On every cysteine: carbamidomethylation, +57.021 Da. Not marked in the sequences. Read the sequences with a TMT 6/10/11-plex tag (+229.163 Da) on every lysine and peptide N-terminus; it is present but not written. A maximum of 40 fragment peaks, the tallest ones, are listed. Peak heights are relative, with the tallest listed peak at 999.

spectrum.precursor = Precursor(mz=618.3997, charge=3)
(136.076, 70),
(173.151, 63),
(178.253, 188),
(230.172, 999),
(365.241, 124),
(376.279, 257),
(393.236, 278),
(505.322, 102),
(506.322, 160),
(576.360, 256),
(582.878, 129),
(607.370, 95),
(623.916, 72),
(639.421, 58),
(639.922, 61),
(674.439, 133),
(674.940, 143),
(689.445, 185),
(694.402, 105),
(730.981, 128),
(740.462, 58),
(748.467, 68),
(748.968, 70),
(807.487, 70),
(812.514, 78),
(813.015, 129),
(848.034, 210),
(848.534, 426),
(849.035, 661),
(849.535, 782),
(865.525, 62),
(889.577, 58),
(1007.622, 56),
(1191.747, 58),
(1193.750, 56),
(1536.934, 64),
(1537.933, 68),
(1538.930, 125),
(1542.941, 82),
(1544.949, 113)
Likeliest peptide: YLTSIKIAEK 0.99
Mods: only the fixed ones | Molecular formula: C78[13C]12H152N15[15N]3O22 | Error: +7.0 ppm | Matched intensity: 50% | Bond coverage: 9 of 9 | Protein match: Putative cell wall binding repeat 2-containing protein (Dhaf_4483, B8FWI6) | Location: 40-49 | Taxon: Desulfitobacterium hafniense | Measured neutral mass: 1852.177 Da
Interpreted peaks: 136.076: immonium Y | 230.172: intact tag | 365.241: a1 | 376.279: y1 | 393.236: b1 | 505.322: y2 | 506.322: b2 | 576.360: y3 | 582.878: b6^2 | 607.370: b3 | 623.916: y7^2 | 639.421: b7^2 | 639.922: b7^2 13C | 674.439: y8^2 | 674.940: b8^2 | 689.445: y4 | 694.402: b4 | 730.981: y9^2 | 807.487: b5

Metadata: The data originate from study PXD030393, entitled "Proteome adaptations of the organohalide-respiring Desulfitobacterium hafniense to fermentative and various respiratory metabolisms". The sample is from Desulfitobacterium hafniense DCB-2. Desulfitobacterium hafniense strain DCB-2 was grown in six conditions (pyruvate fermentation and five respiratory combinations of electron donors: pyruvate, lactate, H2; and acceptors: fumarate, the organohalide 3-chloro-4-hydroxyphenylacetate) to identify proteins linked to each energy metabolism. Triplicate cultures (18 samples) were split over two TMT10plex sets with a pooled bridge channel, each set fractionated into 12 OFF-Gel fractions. Experimental condition: strain: DCB-2; material: cells; extract: OFF-Gel peptide fraction; fraction: 11. The protease used was trypsin. Fragmentation by HCD; spectra measured on Orbitrap Fusion Lumos.